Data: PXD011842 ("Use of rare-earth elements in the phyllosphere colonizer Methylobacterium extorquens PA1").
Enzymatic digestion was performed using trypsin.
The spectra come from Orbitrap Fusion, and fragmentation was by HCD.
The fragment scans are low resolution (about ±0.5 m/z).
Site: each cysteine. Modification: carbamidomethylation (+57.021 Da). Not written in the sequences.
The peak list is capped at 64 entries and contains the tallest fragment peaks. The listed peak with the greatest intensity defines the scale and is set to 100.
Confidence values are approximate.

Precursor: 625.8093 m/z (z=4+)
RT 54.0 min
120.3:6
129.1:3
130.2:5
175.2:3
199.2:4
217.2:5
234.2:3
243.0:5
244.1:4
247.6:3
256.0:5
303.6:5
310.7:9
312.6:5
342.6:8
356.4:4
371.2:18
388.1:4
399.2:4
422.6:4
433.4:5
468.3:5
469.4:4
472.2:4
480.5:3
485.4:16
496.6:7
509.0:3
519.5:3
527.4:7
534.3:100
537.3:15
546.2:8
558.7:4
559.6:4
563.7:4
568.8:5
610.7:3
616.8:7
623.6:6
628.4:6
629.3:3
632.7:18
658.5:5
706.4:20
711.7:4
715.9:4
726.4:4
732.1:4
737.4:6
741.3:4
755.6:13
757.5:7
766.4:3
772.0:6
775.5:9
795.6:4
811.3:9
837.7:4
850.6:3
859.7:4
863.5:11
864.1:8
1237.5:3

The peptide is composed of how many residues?
21 residues.

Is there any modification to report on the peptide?
Yes, modified as follows: oxidation on M6.

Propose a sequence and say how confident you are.
  RVDPCM[Oxidation]SEVFPWDKIPAAHTK	99%

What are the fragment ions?
  120.3 F immonium
  130.2 y1-NH3
  371.2 b3
  433.4 y8++
  468.3 b4
  527.4 y5
  628.4 b5
  632.7 y11++
  737.4 y7
  755.6 y13++
  757.5 b6-H2O
  775.5 b6
  811.3 y14-H2O++ or y14-NH3++
  863.5 y15++
  1237.5 b10

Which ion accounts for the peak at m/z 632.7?
You are looking at y11++ at m/z 632.7, which corresponds to the last 11 residues (PWDKIPAAHTK), charge 2+.

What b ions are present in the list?
b3, b4, b5, b6 and b10.

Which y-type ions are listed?
y5, y7, y8, y11, y13 and y15.

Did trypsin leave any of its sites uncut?
Yes, 2; the enzyme did not cut after R1 and K14.